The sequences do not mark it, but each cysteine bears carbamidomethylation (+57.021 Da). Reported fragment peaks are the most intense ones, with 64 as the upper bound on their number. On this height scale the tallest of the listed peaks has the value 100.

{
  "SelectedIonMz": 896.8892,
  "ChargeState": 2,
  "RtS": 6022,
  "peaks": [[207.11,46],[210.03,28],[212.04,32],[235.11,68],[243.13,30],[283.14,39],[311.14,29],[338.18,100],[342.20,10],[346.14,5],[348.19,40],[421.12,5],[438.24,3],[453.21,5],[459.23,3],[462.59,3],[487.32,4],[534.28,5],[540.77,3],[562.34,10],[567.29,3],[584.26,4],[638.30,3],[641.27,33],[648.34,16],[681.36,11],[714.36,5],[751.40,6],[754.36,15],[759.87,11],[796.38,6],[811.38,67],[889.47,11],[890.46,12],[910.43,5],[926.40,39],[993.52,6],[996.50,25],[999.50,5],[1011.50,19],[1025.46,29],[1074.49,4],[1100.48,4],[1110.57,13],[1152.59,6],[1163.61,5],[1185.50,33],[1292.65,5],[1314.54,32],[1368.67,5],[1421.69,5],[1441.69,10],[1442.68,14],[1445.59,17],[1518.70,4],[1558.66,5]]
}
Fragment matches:
m/z 338.18: y2+
m/z 453.21: y3+
m/z 584.26: y4+
m/z 641.27: y5+
m/z 754.36: y6+
m/z 811.38: y7+
m/z 926.40: y8+
m/z 1025.46: y9+
m/z 1185.50: y10+
m/z 1314.54: y11+
m/z 1445.59: y12+
m/z 1558.66: y13+
m/z 235.11: b2+
m/z 348.19: b3+
m/z 207.11: a2+
m/z 421.12: internal MEC
Candidate sequences: {"AYLMECVN[+0.9840]GIGMDYR": 0.99}
Modified residues: deamidation on N8 | Monoisotopic mass: 1791.7630 Da | Intensity explained: 56% | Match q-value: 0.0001 | Protein: Plasminogen (LOC106571394, A0A1S3MAB2) | Organism: Salmo salar | Order not fixed by the main ion series: A1-Y2, Y14-R15

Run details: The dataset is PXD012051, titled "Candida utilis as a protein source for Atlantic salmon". The sample derives from Salmo salar. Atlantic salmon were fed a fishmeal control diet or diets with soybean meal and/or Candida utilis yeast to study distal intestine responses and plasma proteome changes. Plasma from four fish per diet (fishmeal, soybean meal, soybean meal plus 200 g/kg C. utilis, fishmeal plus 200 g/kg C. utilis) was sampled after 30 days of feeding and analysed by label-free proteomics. Conditions of this sample: material: blood plasma. The enzyme used for digestion was trypsin. Acquisition was done on Q Exactive.